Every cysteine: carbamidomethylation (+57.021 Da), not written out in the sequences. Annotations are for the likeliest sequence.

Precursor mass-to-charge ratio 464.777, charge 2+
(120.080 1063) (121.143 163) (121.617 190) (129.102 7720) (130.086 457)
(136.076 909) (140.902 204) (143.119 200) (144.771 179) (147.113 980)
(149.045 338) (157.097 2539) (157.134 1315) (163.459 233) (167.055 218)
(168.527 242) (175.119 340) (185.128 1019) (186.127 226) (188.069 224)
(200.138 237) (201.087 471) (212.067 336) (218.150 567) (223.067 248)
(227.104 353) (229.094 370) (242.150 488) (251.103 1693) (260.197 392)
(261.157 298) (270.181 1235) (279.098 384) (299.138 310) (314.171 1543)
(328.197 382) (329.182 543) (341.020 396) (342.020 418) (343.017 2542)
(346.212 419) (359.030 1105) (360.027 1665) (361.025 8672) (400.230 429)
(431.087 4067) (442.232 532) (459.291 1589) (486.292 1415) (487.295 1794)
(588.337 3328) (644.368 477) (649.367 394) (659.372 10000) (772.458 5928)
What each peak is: 147.113 -> y1+ +K, 218.150 -> y2+ +A, 346.212 -> y3+ +Q, 459.291 -> y4+ +L, 588.337 -> y5+ +E, 659.372 -> y6+ +A, 772.458 -> y7+ +L, 157.097 -> b2+ +GV, 270.181 -> b3+ +L, 130.086 -> y1-NH3+, 200.138 -> y2-H2O+, 328.197 -> y3-H2O+, 329.182 -> y3-NH3+, 129.102 -> a2+, 157.134 -> int. LA-CO, 185.128 -> int. LA, 201.087 -> int. AE, 242.150 -> int. LQ, 314.171 -> int. LAE, 442.232 -> int. AELQ
Candidates:
1. GVLAELQAK, probability 99%
PTMs: none; Elemental formula: C41H73N11O13; Share of listed intensity explained: 56%; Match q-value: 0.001; Residues whose order the peaks leave open: G1-V2

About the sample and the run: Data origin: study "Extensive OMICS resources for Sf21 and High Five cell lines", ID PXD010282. The study's record names Spodoptera frugiperda and Trichoplusia ni. Sample conditions: strain: High Five; material: cells; extract: tryptic peptides, high pH reversed-phase prefractionated; method: MaxQuant Andromeda peak list, HCD FTMS. The digest was prepared with trypsin. Where isotope peaks gave a fragment's charge, it was converted to its singly charged m/z.